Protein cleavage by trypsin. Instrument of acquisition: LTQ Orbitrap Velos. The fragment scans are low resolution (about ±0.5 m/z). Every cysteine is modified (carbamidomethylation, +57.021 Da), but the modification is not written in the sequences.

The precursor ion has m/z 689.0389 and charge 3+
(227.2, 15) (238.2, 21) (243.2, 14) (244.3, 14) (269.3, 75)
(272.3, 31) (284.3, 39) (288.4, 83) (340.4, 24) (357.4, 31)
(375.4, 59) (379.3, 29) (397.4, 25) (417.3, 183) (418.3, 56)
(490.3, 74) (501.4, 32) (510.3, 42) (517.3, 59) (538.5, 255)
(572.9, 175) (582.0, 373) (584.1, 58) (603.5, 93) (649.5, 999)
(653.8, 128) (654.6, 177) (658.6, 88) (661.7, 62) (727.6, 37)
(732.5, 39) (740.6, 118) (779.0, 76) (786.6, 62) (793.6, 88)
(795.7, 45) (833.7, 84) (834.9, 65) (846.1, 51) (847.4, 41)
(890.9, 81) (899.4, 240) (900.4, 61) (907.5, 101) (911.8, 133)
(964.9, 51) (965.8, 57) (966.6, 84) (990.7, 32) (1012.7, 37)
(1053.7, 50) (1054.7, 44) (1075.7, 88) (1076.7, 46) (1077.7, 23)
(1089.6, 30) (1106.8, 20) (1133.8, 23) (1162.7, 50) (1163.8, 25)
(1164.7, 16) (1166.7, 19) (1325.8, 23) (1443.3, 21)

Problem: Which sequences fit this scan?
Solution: HMQIIYLINAQHIDSLR (99%)

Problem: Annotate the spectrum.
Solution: 288.4 is y2; 375.4 is y3; 490.3 is y4; 603.5 is y5; 740.6 is y6; 1053.7 is y9; 1166.7 is y10; 584.1 is y10 2+; 899.4 is y15 2+; 964.9 is y16 2+; 269.3 is b2; 397.4 is b3; 510.3 is b4; 786.6 is b6; 1012.7 is b8; 1325.8 is b11; 846.1 is b14 2+; 357.4 is y3-H2O; 379.3 is b3-H2O; 654.6 is b11-H2O 2+

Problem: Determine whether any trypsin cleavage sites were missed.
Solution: Missed sites: 0.

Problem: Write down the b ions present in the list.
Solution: b2, b3, b4, b6, b8, b11 and b14.

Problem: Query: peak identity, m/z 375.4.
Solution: The peak at m/z 375.4 is assigned to y3, which represents the last 3 residues (SLR), charge 1+.